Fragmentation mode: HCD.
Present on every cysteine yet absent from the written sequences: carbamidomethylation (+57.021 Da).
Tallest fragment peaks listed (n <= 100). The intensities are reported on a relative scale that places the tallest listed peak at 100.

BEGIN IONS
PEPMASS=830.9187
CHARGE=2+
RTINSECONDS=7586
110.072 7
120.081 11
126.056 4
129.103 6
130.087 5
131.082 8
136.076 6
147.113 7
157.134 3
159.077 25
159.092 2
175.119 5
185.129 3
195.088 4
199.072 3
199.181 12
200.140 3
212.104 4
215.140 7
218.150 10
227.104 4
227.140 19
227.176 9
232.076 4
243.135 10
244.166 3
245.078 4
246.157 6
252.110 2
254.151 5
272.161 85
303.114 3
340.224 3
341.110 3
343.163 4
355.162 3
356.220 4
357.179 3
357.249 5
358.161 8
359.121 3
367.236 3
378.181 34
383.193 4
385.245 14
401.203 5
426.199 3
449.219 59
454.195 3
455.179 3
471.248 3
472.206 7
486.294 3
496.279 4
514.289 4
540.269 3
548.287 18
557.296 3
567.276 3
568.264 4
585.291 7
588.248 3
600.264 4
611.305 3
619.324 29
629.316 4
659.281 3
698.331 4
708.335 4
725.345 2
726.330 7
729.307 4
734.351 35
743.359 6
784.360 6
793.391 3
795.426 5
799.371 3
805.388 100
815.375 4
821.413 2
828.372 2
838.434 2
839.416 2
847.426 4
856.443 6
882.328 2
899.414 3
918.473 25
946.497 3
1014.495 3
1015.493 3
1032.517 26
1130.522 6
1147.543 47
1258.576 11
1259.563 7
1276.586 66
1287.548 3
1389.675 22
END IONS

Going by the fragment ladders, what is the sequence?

With a charge of 2+, the precursor at m/z 830.9187 amounts to 1659.823 Da as a neutral molecule.

Here is the y series, read from the C-terminus and starting from water plus a proton (19.018):
y1 147.113: +128.095 = K
y2 218.150: +71.037 = A
y3 378.181: +160.031 = C(+57.02)
y4 449.219: +71.038 = A
y5 548.287: +99.068 = V
y6 619.324: +71.037 = A
y7 734.351: +115.027 = D
y8 805.388: +71.037 = A
y9 918.473: +113.085 = L/I
y10 1032.517: +114.044 = N
y11 1147.543: +115.026 = D
y12 1276.586: +129.043 = tentatively E
y13 1389.675: +113.089 = L/I
MH+ minus the last y ion: 271.16 = unidentified residues

b ladder as read from the N-terminus, with a proton (1.007) as the base:
b2 159.077: +158.070 = perhaps A + S, or G + T (order unknown)
b3 272.161: +113.084 = L/I
b4 385.245: +113.084 = L/I
b5 514.289: +129.044 = tentatively E
b6 629.316: +115.027 = D
b7 743.359: +114.043 = N
b8 856.443: +113.084 = L/I

Sequence with mass gaps: [158.070]LL[129.044]DNLADAVACAK. Any L could be I.

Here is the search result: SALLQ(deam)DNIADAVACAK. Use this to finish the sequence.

SA weighs 158.069, for the gap of 158.070.
Q(deam) weighs 129.043, for the gap of 129.044.
Whole peptide: calculated 1659.814 Da, measured 1659.823.

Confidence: 99%
Fragment ions: 129.103 (y1-H2O); 130.087 (y1-NH3); 131.082 (a2); 147.113 (y1); 157.134 (int AL-CO); 159.077 (b2); 185.129 (int AL); 199.181 (int LL-CO); 200.140 (y2-H2O); 215.140 (int LQ(deam)-CO); 218.150 (y2); 227.176 (int LL); 232.076 (int AC); 243.135 (int LQ(deam)); 244.166 (a3); 245.078 (int Q(deam)D); 254.151 (b3-H2O); 272.161 (b3); 303.114 (int ACA); 343.163 (int DNI); 356.220 (int LLQ(deam)); 357.179 (int ADAV); 357.249 (a4); 358.161 (int LQ(deam)D); 359.121 (int Q(deam)DN); 367.236 (b4-H2O); 378.181 (y3); 385.245 (b4); 449.219 (y4); 471.248 (int LLQ(deam)D); 472.206 (int LQ(deam)DN); 486.294 (a5); 496.279 (b5-H2O); 514.289 (b5); 548.287 (y5); 611.305 (b6-H2O); 619.324 (y6); 629.316 (b6); 725.345 (b7-H2O); 726.330 (b7-NH3); 734.351 (y7); 743.359 (b7); 805.388 (y8); 838.434 (b8-H2O); 839.416 (b8-NH3); 856.443 (b8); 918.473 (y9); 1015.493 (y10-NH3); 1032.517 (y10); 1130.522 (y11-NH3); 1147.543 (y11); 1258.576 (y12-H2O); 1259.563 (y12-NH3); 1276.586 (y12); 1389.675 (y13)